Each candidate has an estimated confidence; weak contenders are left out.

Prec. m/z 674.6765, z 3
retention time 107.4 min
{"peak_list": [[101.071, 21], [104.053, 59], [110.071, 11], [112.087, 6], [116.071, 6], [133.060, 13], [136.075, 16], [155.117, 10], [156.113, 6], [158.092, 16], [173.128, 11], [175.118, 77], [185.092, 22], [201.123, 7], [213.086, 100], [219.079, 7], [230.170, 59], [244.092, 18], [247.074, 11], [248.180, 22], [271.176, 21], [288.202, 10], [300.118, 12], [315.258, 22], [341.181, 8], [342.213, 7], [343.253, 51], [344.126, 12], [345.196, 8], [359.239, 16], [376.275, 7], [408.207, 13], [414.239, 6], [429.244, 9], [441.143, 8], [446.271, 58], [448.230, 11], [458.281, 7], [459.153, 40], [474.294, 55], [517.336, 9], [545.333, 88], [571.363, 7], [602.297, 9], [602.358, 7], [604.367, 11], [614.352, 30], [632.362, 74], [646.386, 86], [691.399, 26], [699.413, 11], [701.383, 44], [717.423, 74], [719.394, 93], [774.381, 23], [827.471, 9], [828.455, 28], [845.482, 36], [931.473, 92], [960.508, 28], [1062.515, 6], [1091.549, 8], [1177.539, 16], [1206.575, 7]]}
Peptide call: [TMT6plex]-IMASSPDMDQATVSALR, firm
PTMs: a TMT 6/10/11-plex tag on the N-terminus | Formula: C81[13C]4H145N22[15N]O29S2 | Mass error: -2.4 ppm | Backbone bonds with an ion: 15 of 16 | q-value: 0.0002 | Protein match: Pyrroline-5-carboxylate reductase 1, mitochondrial (Pycr1, Q922W5) | Residues: 30-46 | Species: Mus musculus | Stretches of unproven order: T12-V13
Peak assignments: 101.07 is imm Q; 104.05 is imm M; 112.09 is imm R-NH3; 158.09 is y1-NH3; 173.13 is int TV-CO; 175.12 is y1; 185.09 is int SP; 201.12 is int TV; 213.09 is int PD; 219.08 is int DM-CO; 230.17 is cleaved tag; 244.09 is int DQ; 247.07 is int DM; 271.18 is y2-NH3; 288.20 is y2; 300.12 is int SPD; 315.26 is a1; 342.21 is y3-NH3; 343.25 is b1; 344.13 is int PDM; 359.24 is y3; 414.24 is y8-H2O(2+); 429.24 is y4-NH3; 446.27 is y4; 459.15 is int PDMD; 474.29 is b2; 517.34 is a3; 545.33 is b3; 604.37 is a4; 614.35 is b4-H2O; 632.36 is b4; 646.39 is y6; 691.40 is a5; 699.41 is y7-H2O; 701.38 is b5-H2O; 717.42 is y7; 719.39 is b5; 827.47 is y8-H2O; 828.46 is y8-NH3; 845.48 is y8; 931.47 is b7; 960.51 is y9; 1062.52 is b8; 1091.55 is y10; 1177.54 is b9; 1206.58 is y11

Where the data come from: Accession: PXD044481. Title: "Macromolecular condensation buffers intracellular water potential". The sample was prepared from Mus musculus. Recorded for this sample: material: primary lung fibroblasts; tmt channels: control, hypoosmotic, hyperosmotic, low temperature, high temperature (duplicates) mixed in one run. The peptides come from proteins digested with trypsin. Fragmentation: HCD; instrument: Q Exactive.